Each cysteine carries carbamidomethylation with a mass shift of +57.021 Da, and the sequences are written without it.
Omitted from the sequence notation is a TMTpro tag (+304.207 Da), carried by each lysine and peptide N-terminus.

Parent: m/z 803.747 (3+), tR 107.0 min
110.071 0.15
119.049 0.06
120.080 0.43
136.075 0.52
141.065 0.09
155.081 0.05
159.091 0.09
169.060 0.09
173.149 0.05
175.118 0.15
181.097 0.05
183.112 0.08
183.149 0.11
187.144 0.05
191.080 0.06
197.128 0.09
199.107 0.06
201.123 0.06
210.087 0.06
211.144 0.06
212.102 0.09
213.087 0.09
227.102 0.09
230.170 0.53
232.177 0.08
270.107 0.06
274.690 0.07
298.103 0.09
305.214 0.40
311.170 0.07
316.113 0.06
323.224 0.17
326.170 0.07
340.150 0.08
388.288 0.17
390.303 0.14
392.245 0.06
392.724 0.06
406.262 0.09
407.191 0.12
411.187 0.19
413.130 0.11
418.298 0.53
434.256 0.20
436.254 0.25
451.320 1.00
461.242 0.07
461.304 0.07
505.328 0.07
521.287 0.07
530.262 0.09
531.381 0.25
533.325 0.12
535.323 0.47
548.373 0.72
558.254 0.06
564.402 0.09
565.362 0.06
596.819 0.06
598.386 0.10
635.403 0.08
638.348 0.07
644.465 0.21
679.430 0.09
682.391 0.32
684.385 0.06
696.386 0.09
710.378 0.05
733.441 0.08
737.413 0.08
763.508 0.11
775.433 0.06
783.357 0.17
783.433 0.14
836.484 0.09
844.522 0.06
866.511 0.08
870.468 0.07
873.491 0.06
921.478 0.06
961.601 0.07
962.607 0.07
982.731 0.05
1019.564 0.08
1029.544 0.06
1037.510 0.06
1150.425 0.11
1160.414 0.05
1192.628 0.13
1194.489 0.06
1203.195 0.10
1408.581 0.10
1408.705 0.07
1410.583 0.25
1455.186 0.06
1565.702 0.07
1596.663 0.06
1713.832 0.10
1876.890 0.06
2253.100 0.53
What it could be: {"EVYSFASEPNDVFFK + a sodium ion in place of a proton (+21.982 Da) (site open)": 0.90}
Source protein: Collagen alpha-3(VI) chain (Col6a3, E9PWQ3)
Residues: 2779-2793
Neutral mass: 2408.219 Da
Marked peaks:
451.32: y1
598.39: y2
844.52: y4
1192.63: y7
596.82: y7(2+)
1408.71: y9
1713.83: y12
1876.89: y13
434.26: b1
533.33: b2
696.39: b3
1565.70: b11
406.26: a1
505.33: a2
120.08: Imm-F
136.08: Imm-Y
305.21: whole tag

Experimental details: Sample source (organism): Mus musculus. Conditions of this sample: material: chondrocytes; extract: total protein (unenriched); fraction: 04. Proteolysis was carried out with trypsin. The data come from Orbitrap Fusion Lumos.